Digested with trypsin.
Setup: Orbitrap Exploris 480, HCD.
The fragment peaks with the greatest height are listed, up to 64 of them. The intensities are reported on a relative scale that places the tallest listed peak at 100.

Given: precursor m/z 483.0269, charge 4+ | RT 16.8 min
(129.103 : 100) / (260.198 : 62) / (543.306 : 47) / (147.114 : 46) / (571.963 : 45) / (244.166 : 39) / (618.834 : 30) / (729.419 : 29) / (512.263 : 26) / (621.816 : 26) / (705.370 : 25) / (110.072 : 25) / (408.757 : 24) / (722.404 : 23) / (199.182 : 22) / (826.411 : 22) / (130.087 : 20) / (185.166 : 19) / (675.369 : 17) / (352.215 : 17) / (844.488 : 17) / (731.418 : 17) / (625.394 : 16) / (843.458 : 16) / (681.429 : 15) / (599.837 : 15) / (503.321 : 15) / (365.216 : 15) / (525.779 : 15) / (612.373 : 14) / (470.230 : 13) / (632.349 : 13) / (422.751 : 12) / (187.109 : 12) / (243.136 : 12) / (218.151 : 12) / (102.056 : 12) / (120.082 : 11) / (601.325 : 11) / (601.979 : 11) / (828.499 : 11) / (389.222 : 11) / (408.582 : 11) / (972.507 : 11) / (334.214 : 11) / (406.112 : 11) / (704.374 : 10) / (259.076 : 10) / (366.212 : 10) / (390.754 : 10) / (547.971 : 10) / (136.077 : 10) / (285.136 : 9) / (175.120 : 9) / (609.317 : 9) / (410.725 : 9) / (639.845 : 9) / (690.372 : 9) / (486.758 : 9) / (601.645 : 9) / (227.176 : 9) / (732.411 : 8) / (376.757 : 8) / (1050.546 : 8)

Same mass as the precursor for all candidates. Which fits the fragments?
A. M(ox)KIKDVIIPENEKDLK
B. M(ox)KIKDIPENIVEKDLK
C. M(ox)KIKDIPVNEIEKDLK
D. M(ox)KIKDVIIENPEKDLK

The answer is D. b and y ions that find a matching peak: 13 for A, 8 for B, 5 for C and 15 for D.

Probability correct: 0.99
Assignments:
102.056,imm. E
129.103,y1-18
130.087,y1-17
147.114,y1
260.198,y2
365.216,y6^2+
366.212,b6^2+
389.222,b3
422.751,b7^2+
470.230,PEKD internal
486.758,y8^2+
503.321,y4
543.306,y9^2+
599.837,y10^2+
632.349,b5
705.370,b12-17^2+
729.419,y6
731.418,b6
843.458,y7
844.488,b7
972.507,y8
Likely interfering peptide: HFLNPLPK, charge 2, m/z 483.28; its peaks: y2 244.166, b2 285.136, b4 512.263, b5 609.317, y6 681.429, b6 722.404, y7 828.499